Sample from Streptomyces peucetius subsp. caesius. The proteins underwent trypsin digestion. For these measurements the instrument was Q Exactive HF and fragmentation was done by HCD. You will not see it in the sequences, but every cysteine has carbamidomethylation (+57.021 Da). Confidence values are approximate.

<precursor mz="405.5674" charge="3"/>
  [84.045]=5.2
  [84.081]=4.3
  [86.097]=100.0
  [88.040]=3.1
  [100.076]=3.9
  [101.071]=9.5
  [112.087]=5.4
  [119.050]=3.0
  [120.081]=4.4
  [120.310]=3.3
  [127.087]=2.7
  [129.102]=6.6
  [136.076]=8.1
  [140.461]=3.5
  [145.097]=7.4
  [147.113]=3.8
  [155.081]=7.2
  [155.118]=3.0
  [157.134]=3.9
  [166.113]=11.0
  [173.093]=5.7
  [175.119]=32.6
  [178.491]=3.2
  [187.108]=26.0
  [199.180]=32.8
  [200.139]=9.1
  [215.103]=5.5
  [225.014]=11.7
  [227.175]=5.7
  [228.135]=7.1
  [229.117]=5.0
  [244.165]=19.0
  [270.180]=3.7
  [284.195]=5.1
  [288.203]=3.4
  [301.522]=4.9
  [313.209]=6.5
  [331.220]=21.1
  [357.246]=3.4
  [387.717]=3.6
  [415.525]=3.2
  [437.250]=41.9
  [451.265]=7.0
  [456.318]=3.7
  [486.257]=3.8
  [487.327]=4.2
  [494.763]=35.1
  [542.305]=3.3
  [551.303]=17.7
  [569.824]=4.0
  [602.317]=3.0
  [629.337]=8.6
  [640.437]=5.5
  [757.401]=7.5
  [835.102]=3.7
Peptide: LLDVQSLDRR
Estimated probability: 0.99
PTMs: none
Calculated monoisotopic mass: 1213.6779 Da
Bond coverage: 6 of 9
Peaks accounted for:
immonium Q-NH3: 84.045
immonium L/I: 86.097
immonium D: 88.040
immonium Q: 101.071
immonium R-NH3: 112.087
y2++: 166.113
y1+: 175.119
internal DV-CO: 187.108
a2+: 199.180
internal VQ-CO: 200.139
internal DV: 215.103
b2+: 227.175
internal VQ: 228.135
internal LD: 229.117
y2-H2O+: 313.209
y2+: 331.220
y6++: 387.717
y7++: 437.250
y8-NH3++: 486.257
y8++: 494.763
y4-NH3+: 542.305
y9++: 551.303
y5-NH3+: 629.337
y6-NH3+: 757.401